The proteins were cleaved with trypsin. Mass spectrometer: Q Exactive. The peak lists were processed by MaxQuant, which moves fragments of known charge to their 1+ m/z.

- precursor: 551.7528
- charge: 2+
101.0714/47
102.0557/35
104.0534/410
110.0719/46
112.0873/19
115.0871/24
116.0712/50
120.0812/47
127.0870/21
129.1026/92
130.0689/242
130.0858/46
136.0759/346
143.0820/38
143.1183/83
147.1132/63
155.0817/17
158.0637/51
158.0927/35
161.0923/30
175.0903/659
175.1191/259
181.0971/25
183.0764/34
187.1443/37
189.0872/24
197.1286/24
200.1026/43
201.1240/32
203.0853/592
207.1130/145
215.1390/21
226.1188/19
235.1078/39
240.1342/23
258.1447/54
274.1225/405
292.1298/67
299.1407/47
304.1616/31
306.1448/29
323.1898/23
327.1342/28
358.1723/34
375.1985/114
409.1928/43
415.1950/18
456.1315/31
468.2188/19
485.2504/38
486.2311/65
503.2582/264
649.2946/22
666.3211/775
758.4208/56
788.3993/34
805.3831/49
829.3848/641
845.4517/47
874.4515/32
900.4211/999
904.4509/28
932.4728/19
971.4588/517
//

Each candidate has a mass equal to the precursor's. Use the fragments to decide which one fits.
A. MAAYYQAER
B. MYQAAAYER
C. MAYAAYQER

A, namely MAAYYQAER. How many b and y ions does each candidate match? 12 for A, 4 for B and 7 for C.

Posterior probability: 0.99
Identified fragments: 900.4211: y7 | 666.3211: y5 | 175.0903: a2 | 829.3848: y6 | 203.0853: b2 | 971.4588: y8 | 104.0534: immonium M | 274.1225: b3 | 136.0759: immonium Y | 503.2582: y4 | 175.1191: y1 | 207.1130: int AY-CO | 375.1985: y3 | 292.1298: int YQ | 486.2311: y8(2+) | 299.1407: int YY-CO | 101.0714: immonium Q | 200.1026: int QA | 235.1078: int AY | 143.0820: int AA | 485.2504: y4-H2O | 102.0557: immonium E | 158.0927: y1-NH3 | 358.1723: y3-NH3 | 304.1616: y2 | 306.1448: int AAY | 327.1342: int YY | 115.0871: int AA-CO | 649.2946: y5-NH3 | 112.0873: immonium R-NH3 | 415.1950: y6(2+)